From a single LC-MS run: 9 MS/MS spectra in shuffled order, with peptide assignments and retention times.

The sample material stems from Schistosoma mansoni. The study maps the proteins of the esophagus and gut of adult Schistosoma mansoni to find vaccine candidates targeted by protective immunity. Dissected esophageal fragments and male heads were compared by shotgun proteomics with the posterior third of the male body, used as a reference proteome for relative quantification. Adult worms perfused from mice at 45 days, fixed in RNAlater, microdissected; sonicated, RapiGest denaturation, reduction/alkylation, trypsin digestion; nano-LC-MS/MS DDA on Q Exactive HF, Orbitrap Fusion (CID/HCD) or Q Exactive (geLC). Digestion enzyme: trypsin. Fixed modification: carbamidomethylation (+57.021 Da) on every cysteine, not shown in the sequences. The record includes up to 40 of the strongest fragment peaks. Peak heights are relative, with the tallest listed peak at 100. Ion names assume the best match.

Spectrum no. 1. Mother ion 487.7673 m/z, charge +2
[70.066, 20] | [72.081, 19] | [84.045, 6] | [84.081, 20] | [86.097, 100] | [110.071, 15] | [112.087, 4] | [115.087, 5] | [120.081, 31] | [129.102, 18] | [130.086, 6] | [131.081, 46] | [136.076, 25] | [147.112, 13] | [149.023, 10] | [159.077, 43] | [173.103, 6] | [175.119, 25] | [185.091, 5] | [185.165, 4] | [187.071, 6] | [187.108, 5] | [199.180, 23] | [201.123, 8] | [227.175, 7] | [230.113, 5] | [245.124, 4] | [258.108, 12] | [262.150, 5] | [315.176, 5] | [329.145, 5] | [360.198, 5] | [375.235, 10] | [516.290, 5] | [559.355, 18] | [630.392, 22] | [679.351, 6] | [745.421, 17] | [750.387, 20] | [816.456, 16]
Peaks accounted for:
- y1 +R, 175.119
- y2 +S, 262.150
- y3 +L, 375.235
- y5 +AI, 559.355
- y6 +A, 630.392
- y7 +D, 745.421
- y8 +A, 816.456
- b2 +SA, 159.077
- b3 +A, 230.113
- y2-NH3, 245.124
- a2, 131.081
- AD internal, 187.071
- IL-CO internal, 199.180
- LS internal, 201.123
- IL internal, 227.175
- AAD internal, 258.108
- AADA internal, 329.145
- imm(L/I), 86.097
- imm(R-NH3), 112.087
Matches:
#1 SAADAAILSR (0.99)
RT: 40.6 min

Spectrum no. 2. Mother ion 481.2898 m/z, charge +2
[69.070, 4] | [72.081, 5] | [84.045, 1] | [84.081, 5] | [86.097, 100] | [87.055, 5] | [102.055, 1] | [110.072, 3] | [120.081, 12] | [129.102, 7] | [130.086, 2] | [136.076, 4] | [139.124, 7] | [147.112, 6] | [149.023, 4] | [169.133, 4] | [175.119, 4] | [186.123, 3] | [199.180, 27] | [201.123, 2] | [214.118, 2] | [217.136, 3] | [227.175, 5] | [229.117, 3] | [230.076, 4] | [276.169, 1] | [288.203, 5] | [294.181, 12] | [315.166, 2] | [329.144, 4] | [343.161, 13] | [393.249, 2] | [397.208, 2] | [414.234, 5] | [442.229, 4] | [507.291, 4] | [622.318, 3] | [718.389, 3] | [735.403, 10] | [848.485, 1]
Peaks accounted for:
- y1 +K, 147.112
- y2 +F, 294.181
- y3 +V, 393.249
- y4 +N, 507.291
- y5 +D, 622.318
- y6 +L, 735.403
- y7 +I, 848.485
- b2 +II, 227.175
- y1-H2O, 129.102
- y1-NH3, 130.086
- y2-H2O, 276.169
- a2, 199.180
- NV-CO internal, 186.123
- LD-CO internal, 201.123
- NV internal, 214.118
- LD internal, 229.117
- DN internal, 230.076
- DNV internal, 329.144
- LDN internal, 343.161
- LDNV internal, 442.229
- imm(V), 72.081
- imm(K-NH3), 84.081
- imm(L/I), 86.097
- imm(N), 87.055
- imm(F), 120.081
Matches:
#1 IILDNVFK (0.99)
RT: 104.7 min

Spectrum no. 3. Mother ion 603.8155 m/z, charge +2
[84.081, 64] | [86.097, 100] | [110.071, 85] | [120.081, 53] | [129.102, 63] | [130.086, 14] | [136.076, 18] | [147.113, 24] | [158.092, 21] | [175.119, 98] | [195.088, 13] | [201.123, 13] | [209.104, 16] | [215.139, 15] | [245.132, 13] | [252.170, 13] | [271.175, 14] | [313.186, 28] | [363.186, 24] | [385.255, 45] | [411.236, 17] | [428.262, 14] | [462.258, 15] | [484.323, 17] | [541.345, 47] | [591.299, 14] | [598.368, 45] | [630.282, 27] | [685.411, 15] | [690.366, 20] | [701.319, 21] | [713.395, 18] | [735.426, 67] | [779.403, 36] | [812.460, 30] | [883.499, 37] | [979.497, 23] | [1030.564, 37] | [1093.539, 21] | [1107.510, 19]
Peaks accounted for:
- y1 +R, 175.119
- y3 +PL, 385.255
- y4 +V, 484.323
- y5 +N, 598.368
- y6 +H, 735.426
- y8 +DE, 979.497
- y9 +N, 1093.539
- y1-NH3, 158.092
- y2-NH3, 271.175
- imm(L/I), 86.097
- imm(H), 110.071
Matches:
#1 INDEHNVPLR (0.99)
Likely interfering peptide: VGGSSEVEVSEK/2 at m/z 603.80, with y1 147.113, y3 363.186, y4 462.258, y5 591.299, y6 690.366, y11 1107.510
RT: 25.3 min

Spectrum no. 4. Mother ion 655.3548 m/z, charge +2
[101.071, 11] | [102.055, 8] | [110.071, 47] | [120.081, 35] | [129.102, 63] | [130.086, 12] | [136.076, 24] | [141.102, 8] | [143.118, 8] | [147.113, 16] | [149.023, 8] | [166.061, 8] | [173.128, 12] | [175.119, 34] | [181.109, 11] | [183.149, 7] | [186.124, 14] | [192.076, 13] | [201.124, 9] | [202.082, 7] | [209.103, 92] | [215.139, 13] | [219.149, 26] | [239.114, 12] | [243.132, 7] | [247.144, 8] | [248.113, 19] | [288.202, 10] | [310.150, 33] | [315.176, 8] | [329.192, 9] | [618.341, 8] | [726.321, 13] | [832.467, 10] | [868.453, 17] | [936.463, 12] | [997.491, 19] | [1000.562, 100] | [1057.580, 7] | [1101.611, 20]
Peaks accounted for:
- y1 +R, 175.119
- y2 +L, 288.202
- y5 +GLC, 618.341
- y7 +TL, 832.467
- y9 +PA, 1000.562
- y10 +T, 1101.611
- b2 +AH, 209.103
- b3 +T, 310.150
- a2, 181.109
- TL internal, 215.139
- HT internal, 239.114
- imm(H), 110.071
Matches:
#1 AHTPATLGLCLR (0.99)
RT: 64.0 min

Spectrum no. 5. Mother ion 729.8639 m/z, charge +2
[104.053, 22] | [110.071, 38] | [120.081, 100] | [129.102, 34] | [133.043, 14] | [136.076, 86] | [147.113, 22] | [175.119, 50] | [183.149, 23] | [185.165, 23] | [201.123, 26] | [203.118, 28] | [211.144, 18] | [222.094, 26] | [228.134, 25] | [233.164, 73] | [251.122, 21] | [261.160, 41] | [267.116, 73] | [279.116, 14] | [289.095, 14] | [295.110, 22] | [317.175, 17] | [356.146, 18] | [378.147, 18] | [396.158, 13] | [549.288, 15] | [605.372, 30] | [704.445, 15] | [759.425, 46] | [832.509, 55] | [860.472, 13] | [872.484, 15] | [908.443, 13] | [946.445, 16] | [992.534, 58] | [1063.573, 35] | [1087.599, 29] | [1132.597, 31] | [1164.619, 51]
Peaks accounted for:
- y1 +R, 175.119
- y5, 605.372
- y6 +V, 704.445
- y8 +GA, 832.509
- y9 +C, 992.534
- y10 +A, 1063.573
- y11 +T, 1164.619
- b2 +MY, 295.110
- b3 +T, 396.158
- b3-H2O, 378.147
- a2, 267.116
- GAV internal, 228.134
- FL-CO internal, 233.164
- FL internal, 261.160
- ACG internal, 289.095
- imm(M), 104.053
- imm(F), 120.081
- imm(C(cam)), 133.043
- imm(Y), 136.076
Matches:
#1 MYTACGAVFLLGR (0.99)
RT: 133.9 min

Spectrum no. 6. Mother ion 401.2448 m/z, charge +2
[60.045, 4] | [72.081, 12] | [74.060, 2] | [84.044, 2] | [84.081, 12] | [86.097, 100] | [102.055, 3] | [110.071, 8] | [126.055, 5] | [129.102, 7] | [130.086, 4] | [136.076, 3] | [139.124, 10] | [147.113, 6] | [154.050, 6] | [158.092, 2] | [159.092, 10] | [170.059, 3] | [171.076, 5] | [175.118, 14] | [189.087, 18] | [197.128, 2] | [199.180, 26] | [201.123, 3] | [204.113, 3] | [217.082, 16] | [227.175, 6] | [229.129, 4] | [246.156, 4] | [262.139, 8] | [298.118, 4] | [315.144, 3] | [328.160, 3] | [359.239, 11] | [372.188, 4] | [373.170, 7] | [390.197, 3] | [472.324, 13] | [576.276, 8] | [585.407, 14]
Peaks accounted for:
- y1 +R, 175.118
- y2 +A, 246.156
- y3 +I, 359.239
- y4 +L, 472.324
- y5 +L, 585.407
- b2 +SE, 217.082
- y1-NH3, 158.092
- y2-NH3, 229.129
- a1, 60.045
- a2, 189.087
- LL-CO internal, 199.180
- LL internal, 227.175
- imm(E-H2O), 84.044
- imm(L/I), 86.097
- imm(E), 102.055
Matches:
#1 SELLIAR (0.99)
RT: 43.9 min

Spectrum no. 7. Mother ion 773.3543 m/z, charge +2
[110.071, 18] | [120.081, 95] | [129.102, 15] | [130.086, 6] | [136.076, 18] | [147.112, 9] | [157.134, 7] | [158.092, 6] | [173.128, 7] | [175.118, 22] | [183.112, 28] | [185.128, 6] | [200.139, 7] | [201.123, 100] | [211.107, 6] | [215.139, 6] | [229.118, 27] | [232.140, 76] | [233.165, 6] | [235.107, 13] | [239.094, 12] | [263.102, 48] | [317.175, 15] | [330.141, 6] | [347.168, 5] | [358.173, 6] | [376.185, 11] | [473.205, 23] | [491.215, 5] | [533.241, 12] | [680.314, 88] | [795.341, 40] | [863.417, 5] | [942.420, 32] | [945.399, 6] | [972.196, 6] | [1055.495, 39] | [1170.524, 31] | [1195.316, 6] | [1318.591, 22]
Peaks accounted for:
- y1 +R, 175.118
- y2 +G, 232.140
- y3 +D, 347.168
- y4 +W, 533.241
- y5 +F, 680.314
- y6 +D, 795.341
- y7 +F, 942.420
- y8 +L, 1055.495
- y9 +D, 1170.524
- b2 +EV, 229.118
- b3 +F, 376.185
- b4 +D, 491.215
- y1-NH3, 158.092
- y3-NH3, 330.141
- b2-H2O, 211.107
- b3-H2O, 358.173
- b4-H2O, 473.205
- a2, 201.123
- FD-CO internal, 235.107
- FD internal, 263.102
- imm(F), 120.081
Matches:
#1 EVFDLFDFWDGR (0.99)
RT: 227.7 min

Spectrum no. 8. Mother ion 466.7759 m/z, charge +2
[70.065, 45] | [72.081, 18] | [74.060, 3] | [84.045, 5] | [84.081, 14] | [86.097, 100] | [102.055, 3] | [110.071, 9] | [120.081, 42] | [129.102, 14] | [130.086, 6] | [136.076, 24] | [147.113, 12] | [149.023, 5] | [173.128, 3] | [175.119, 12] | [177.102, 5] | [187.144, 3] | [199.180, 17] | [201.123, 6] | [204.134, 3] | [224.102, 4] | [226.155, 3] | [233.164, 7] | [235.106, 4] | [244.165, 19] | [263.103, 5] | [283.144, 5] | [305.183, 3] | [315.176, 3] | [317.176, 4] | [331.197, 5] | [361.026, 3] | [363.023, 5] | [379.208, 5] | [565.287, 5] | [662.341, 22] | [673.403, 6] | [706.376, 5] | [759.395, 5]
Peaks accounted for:
- y1 +K, 147.113
- y2 +P, 244.165
- y3 +S, 331.197
- y6 +DFL, 706.376
- y1-H2O, 129.102
- y1-NH3, 130.086
- y2-H2O, 226.155
- a2, 199.180
- LS-CO internal, 173.128
- LS internal, 201.123
- DF-CO internal, 235.106
- DF internal, 263.103
- imm(P), 70.065
- imm(K-NH3), 84.081
- imm(L/I), 86.097
- imm(F), 120.081
Matches:
#1 LIDFLSPK (0.99)
RT: 99.2 min

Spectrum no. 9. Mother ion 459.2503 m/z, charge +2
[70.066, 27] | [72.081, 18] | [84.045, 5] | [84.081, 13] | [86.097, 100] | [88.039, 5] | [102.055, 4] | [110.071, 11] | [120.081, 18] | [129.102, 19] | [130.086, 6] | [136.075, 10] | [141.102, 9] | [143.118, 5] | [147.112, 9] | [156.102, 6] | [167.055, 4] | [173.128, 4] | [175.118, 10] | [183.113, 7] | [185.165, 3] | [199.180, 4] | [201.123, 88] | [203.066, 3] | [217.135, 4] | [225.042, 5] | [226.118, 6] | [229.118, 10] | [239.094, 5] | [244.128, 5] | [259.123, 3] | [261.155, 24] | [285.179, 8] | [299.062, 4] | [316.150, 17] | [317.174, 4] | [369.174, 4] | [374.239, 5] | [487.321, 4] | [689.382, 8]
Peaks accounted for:
- y1 +K, 147.112
- y2 +N, 261.155
- y3 +I, 374.239
- y4 +L, 487.321
- y6 +SD, 689.382
- b2 +DL, 229.118
- b3 +S, 316.150
- y1-H2O, 129.102
- y1-NH3, 130.086
- y2-NH3, 244.128
- a1, 88.039
- a2, 201.123
- SD internal, 203.066
- imm(K-NH3), 84.081
- imm(L/I), 86.097
Matches:
#1 DLSDLINK (0.99)
RT: 88.0 min